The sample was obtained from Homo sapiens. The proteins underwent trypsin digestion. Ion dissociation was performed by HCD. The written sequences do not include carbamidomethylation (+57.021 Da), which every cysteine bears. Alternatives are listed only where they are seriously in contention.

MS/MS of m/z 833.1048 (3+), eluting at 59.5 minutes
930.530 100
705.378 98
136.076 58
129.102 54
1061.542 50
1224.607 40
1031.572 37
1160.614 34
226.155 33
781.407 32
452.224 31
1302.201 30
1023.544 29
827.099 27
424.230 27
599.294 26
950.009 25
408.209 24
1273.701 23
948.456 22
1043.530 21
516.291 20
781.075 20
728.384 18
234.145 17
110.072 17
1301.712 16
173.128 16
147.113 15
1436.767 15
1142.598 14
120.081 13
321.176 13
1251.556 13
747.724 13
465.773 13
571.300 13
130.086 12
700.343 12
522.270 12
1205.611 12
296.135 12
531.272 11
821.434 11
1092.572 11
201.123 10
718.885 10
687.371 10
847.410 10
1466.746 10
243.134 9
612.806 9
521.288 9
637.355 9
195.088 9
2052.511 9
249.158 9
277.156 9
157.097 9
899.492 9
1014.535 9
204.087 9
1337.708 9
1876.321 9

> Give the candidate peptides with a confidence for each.
GVTGHFTFTLYLETPKPSISSSK (99%)

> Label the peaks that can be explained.
- 110.072: imm. H
- 120.081: imm. F
- 129.102: a2
- 130.086: y1-NH3
- 136.076: imm. Y
- 147.113: y1
- 157.097: b2
- 173.128: internal VT-CO
- 195.088: internal GH
- 201.123: internal VT
- 226.155: internal PK
- 234.145: y2
- 243.134: internal LE
- 249.158: internal LY-CO
- 277.156: internal LY
- 296.135: internal TGH
- 321.176: y3
- 408.209: y4
- 424.230: a5
- 452.224: b5
- 516.291: y10(2+)
- 521.288: y5
- 522.270: b10-H2O(2+)
- 531.272: b10(2+)
- 571.300: a6
- 599.294: b6
- 612.806: b11(2+)
- 637.355: y12(2+)
- 687.371: y7-H2O
- 700.343: b7
- 705.378: y7
- 718.885: y13(2+)
- 781.075: y21(3+)
- 781.407: y21(3+) iso1
- 827.099: parent-H2O(3+)
- 847.410: b8
- 899.492: y16(2+)
- 930.530: y9
- 948.456: b9
- 950.009: y17(2+)
- 1023.544: y18(2+)
- 1031.572: y10
- 1043.530: b10-H2O
- 1061.542: b10
- 1142.598: y11-H2O
- 1160.614: y11
- 1224.607: b11
- 1273.701: y12
- 1436.767: y13